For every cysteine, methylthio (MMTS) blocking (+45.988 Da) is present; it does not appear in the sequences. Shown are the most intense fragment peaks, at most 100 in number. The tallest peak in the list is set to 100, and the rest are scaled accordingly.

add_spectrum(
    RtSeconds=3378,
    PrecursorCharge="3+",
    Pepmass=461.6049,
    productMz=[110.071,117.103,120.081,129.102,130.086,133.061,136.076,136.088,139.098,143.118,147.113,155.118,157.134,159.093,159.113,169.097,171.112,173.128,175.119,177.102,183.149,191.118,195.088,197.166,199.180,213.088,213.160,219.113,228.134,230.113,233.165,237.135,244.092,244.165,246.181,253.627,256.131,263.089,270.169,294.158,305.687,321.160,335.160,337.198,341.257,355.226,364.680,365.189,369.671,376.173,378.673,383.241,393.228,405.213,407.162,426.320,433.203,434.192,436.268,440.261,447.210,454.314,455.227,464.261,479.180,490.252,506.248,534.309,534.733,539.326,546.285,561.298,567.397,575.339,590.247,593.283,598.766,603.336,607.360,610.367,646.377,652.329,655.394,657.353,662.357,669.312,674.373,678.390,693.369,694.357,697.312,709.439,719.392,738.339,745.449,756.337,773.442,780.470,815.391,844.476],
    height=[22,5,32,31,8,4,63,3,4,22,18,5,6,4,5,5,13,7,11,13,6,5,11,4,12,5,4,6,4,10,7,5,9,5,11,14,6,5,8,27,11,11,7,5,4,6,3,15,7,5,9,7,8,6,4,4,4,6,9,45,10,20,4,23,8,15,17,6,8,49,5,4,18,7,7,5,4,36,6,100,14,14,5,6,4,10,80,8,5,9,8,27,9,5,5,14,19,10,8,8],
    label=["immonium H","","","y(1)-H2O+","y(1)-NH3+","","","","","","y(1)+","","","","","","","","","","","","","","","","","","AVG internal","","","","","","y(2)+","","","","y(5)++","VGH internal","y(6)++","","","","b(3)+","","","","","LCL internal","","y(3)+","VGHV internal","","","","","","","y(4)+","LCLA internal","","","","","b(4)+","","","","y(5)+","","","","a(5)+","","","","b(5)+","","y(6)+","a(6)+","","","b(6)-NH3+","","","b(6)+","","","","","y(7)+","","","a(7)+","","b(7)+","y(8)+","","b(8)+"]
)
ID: KVLCLAVAVGHVK
Reliability: confident
Modifications: only the fixed ones
Calculated mass: 1381.7938 Da
Mass error: -0.7 ppm
Explained intensity: 48%
Order taken from the database: K1-L3

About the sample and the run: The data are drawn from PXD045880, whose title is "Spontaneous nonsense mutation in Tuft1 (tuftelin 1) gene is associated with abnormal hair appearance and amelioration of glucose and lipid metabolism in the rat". The biological source of the sample is Rattus norvegicus. The study asks how a spontaneous nonsense mutation in the Tuft1 gene, found in the BXH6 recombinant inbred rat strain, affects glucose and lipid metabolism. Liver proteomes of four wild-type and four Tuft1 mutant BXH6 rats were compared by label-free DDA proteomics. Sample conditions: strain: BXH6 recombinant inbred; material: liver; genotype: Tuft1 nonsense mutant. The enzyme used for digestion was trypsin. The fragmentation method was HCD, and the measurements were made on Orbitrap Exploris 480.